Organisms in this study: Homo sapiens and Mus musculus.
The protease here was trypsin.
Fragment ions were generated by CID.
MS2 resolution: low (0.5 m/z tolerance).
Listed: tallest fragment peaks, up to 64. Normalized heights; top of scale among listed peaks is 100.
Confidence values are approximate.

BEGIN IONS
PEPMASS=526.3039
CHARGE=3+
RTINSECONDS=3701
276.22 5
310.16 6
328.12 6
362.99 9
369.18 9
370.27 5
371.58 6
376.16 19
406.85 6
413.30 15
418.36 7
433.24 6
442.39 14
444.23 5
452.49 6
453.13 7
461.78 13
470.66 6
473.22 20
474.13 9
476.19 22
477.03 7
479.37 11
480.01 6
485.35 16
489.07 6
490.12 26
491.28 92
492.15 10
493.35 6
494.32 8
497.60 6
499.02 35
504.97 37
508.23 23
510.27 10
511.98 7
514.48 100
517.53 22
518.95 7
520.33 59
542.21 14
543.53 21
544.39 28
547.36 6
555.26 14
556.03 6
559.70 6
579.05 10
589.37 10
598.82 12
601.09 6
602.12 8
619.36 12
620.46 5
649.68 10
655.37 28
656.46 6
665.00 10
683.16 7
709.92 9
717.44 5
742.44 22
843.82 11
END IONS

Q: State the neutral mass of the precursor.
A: 1575.890 Da, calculated as (m/z − 1.00728) × 3.

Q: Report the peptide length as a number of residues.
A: Residue count: 10.

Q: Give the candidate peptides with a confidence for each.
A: [TMT6plex]-AQIISTDENK[TMT6plex], 99%

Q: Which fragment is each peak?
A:
ion	m/z
y1	376.16
y2	490.12
y3	619.36
y5^2	418.36
y6^2	461.78
b3	542.21
b4	655.37
b5	742.44
b8^2	544.39
y2-NH3	473.22
b6-H2O^2	413.30
a3	514.48
precursor-H2O^3	520.33
y2-NH3 iso1	474.13
y3 iso1	620.46
b4 iso1	656.46

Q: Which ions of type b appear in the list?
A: b3, b4, b5 and b8.

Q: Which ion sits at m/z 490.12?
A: Ion y2 is the peak at m/z 490.12: the last 2 residues (NK), charge 1+.